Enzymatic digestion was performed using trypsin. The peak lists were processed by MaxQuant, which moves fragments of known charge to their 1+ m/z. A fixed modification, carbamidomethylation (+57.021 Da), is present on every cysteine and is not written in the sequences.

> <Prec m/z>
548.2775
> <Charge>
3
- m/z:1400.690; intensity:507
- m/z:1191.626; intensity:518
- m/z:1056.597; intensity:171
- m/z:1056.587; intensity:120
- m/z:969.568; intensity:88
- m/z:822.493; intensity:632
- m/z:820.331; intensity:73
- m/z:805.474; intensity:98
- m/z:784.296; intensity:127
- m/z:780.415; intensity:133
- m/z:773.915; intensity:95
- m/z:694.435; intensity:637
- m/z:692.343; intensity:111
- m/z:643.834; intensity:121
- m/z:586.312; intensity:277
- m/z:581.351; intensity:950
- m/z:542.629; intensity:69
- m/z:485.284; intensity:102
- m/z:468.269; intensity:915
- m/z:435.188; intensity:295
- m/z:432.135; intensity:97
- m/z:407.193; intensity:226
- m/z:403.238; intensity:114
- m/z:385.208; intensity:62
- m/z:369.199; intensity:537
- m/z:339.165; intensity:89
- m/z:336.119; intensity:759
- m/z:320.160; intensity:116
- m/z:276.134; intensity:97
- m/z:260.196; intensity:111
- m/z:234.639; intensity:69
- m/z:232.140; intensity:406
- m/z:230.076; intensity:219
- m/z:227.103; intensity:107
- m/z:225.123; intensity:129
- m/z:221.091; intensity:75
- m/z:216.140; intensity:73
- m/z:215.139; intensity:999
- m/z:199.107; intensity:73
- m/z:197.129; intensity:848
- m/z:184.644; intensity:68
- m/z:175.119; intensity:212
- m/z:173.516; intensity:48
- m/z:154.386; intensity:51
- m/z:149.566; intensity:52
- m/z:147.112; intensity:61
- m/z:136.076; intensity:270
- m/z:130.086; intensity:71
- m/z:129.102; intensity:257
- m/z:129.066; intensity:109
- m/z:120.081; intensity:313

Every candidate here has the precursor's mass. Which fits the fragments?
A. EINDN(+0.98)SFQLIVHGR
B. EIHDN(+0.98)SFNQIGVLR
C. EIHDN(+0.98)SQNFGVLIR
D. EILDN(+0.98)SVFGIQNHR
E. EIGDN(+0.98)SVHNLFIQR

EINDN(+0.98)SFQLIVHGR (A). Counting the matched b and y ions gives 14 for A, 2 for B, 2 for C, 2 for D and 2 for E.

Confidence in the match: near certain
Assignments: 120.08 immonium F; 175.12 y1; 215.14 a2; 216.14 a2 isotope; 225.12 b2-H2O; 230.08 ND internal; 232.14 y2; 234.64 y4²⁺; 276.13 FQ internal; 339.17 b3-H2O; 369.20 y3; 403.24 y7-NH3²⁺; 432.14 NDN(+0.98)S internal; 468.27 y4; 485.28 y8²⁺; 581.35 y5; 586.31 y10²⁺; 643.83 y11²⁺; 692.34 y12-NH3²⁺; 694.44 y6; 805.47 y7-NH3; 822.49 y7; 969.57 y8; 1056.60 y9; 1400.69 y12